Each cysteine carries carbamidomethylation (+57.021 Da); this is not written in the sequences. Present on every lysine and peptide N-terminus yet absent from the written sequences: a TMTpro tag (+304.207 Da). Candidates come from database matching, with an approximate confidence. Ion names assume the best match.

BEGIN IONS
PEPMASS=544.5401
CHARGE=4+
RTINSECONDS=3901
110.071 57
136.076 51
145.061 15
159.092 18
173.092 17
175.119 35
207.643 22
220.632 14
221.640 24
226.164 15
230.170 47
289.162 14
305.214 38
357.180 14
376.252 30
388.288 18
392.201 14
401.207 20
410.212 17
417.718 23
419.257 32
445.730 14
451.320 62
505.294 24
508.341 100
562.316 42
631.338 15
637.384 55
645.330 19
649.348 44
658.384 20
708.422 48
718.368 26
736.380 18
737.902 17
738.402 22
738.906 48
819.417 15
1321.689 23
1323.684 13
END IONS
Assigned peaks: 451.32 -> y1; 226.16 -> y1²⁺; 508.34 -> y2; 637.38 -> y3; 708.42 -> y4; 376.25 -> b1; 505.29 -> b2; 562.32 -> b3; 649.35 -> b4; 736.38 -> b5; 1321.69 -> y11-NH3; 631.34 -> b4-H2O; 718.37 -> b5-H2O; 819.42 -> b6-H2O; 145.06 -> int GS; 173.09 -> int TA; 305.21 -> cleaved tag
Match: AEGSSTASSGSQLAEGK (99%)
Modified residues: only the fixed ones | Chemical formula: C77[13C]14H153N21[15N]4O35 | Calculated monoisotopic mass: 2174.1312 Da | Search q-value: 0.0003 | From protein: Constitutive coactivator of PPAR-gamma-like protein 1 (FAM120A, Q9NZB2) | Position in protein: 503-519 | Species: Homo sapiens | Observed mass: 2174.131 Da

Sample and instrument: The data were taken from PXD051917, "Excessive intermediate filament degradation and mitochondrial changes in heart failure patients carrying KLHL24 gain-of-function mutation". The origin of the sample is Homo sapiens. Proteolysis was carried out with trypsin. Precursors were fragmented using HCD; instrument: Orbitrap Exploris 480.